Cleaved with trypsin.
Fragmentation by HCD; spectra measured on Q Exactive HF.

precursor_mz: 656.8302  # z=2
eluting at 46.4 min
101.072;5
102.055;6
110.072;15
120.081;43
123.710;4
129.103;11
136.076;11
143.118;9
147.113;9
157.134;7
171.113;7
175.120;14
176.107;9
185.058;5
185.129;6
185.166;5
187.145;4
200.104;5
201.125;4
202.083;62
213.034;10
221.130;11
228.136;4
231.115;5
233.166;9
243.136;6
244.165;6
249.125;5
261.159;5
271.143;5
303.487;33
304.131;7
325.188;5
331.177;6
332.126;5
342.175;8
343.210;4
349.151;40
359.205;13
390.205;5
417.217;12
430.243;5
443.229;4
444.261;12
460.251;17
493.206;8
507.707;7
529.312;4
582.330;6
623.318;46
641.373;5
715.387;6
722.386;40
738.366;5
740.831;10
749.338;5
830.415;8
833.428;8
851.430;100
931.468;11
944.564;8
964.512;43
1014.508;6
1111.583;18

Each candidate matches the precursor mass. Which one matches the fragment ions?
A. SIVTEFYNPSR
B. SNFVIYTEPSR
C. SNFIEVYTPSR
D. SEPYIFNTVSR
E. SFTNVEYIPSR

Option C, SNFIEVYTPSR.

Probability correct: 99%
Annotation: y1 175.12 | y3 359.21 | y4 460.25 | y5 623.32 | y6 722.39 | y7 851.43 | y8 964.51 | y9 1111.58 | b2 202.08 | b3 349.15 | y3-NH3 342.18 | y4-NH3 443.23 | y7-H2O^2 417.22 | b2-NH3 185.06 | b3-NH3 332.13 | int(FI-CO) 233.17 | int(IE) 243.14 | int(FI) 261.16 | int(FIE) 390.21 | Imm-E 102.06 | Imm-F 120.08 | Imm-Y 136.08